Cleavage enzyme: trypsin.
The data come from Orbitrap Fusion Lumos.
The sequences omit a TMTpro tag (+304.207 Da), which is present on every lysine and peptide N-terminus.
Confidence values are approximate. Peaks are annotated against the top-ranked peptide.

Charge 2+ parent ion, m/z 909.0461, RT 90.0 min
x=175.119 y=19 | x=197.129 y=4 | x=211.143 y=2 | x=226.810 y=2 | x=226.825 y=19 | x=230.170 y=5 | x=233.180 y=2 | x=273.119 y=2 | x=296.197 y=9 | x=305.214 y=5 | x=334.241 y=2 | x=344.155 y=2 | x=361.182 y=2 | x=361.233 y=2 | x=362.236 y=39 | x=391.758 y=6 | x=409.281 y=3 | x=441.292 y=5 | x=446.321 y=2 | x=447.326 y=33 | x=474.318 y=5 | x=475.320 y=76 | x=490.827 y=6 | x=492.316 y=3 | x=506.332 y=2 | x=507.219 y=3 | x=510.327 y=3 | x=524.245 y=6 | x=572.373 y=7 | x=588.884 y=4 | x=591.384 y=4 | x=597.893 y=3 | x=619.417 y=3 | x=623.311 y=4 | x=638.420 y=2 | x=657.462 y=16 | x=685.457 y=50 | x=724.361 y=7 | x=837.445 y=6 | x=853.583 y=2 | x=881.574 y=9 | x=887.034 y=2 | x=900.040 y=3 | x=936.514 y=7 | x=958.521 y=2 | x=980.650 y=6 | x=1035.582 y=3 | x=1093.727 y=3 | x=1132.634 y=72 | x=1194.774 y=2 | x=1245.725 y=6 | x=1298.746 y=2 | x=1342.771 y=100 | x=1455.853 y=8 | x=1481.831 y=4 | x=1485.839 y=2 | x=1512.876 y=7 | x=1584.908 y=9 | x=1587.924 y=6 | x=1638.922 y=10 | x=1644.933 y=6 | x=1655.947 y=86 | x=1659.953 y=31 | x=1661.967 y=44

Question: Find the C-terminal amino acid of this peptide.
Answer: R, that is, arginine.

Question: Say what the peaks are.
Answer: 175.119 [y1+], 361.182 [y3+], 524.245 [y4+], 623.311 [y5+], 724.361 [y6+], 837.445 [y7+], 936.514 [y8+], 1035.582 [y9+], 1132.634 [y10+], 1245.725 [y11+], 1342.771 [y12+], 1455.853 [y13+], 362.236 [b1+], 475.320 [b2+], 572.373 [b3+], 685.457 [b4+], 881.574 [b6+], 980.650 [b7+], 1093.727 [b8+], 1194.774 [b9+], 273.119 [y2-NH3+], 344.155 [y3-NH3+], 507.219 [y4-NH3+], 334.241 [a1+], 447.326 [a2+], 657.462 [a4+], 853.583 [a6+], 900.040 [precursor-H2O++], 197.129 [int PV], 211.143 [int LP], 296.197 [int PVV], 409.281 [int IPVV], 506.332 [int PIPVV], 510.327 [int PVVIT], 619.417 [int PIPVVI], 305.214 [tag ion]

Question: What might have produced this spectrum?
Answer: GLPIPVVITVYADR (99%)

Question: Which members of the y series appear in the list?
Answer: y1, y3, y4, y5, y6, y7, y8, y9, y10, y11, y12 and y13.